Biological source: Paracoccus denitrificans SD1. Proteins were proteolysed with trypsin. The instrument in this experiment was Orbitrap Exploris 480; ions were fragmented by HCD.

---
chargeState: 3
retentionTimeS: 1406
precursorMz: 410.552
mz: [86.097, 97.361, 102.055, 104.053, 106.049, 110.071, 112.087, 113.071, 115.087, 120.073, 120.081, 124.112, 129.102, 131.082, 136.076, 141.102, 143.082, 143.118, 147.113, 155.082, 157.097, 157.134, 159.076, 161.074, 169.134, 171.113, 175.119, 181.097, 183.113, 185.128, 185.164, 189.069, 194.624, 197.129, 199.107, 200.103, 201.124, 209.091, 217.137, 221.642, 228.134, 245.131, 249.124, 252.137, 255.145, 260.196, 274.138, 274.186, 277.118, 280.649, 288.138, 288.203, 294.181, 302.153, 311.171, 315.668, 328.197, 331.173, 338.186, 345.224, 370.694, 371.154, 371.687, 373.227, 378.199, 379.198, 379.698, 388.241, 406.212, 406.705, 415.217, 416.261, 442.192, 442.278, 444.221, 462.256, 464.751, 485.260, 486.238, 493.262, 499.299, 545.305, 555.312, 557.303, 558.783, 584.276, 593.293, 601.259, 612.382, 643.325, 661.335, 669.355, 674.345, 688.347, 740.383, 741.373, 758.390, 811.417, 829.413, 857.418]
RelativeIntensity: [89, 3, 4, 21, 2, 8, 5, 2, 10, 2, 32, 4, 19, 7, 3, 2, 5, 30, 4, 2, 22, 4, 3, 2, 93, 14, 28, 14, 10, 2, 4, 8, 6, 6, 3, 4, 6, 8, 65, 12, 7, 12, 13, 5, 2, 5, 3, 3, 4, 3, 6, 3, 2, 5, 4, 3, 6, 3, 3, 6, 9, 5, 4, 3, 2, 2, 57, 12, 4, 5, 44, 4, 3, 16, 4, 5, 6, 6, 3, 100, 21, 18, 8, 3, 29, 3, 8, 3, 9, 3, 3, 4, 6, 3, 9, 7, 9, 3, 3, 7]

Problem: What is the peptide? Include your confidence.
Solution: LMGVAPTGN[Deamidated]GRR
Conf.: 0.99

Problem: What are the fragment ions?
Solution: 493.262 is y(10)++, 86.097 is immonium L/I, 217.137 is a(2), 379.698 is y(7)++, 415.217 is y(8)++, 143.118 is VA-CO internal, 558.783 is y(11)++, 175.119 is y(1), 157.097 is GV internal, 104.053 is immonium M, 129.102 is GV-CO internal, 171.113 is VA internal, 181.097 is PT-H2O internal, 388.241 is y(3), 245.131 is b(2), 758.390 is y(7), 740.383 is y(7)-H2O, 370.694 is y(7)-H2O++, 189.069 is MG internal, 131.082 is TG-CO internal, 228.134 is GVA internal, 464.751 is y(9)++, 194.624 is y(3)++, 288.138 is MGV internal, 485.260 is y(4)-H2O, 302.153 is b(3), 406.705 is y(8)-NH3++, 112.087 is immonium R-NH3, 371.154 is PTGN[Deamidated] internal, 252.137 is y(4)++, 406.212 is y(8)-H2O++, 159.076 is TG internal, 643.325 is y(6)-H2O, 331.173 is y(6)++, 661.335 is y(6), 811.417 is y(8)-H2O, 199.107 is PT internal, 584.276 is PTGN[Deamidated]GR internal, 486.238 is y(4)-NH3, 280.649 is y(5)++, 161.074 is MG-CO internal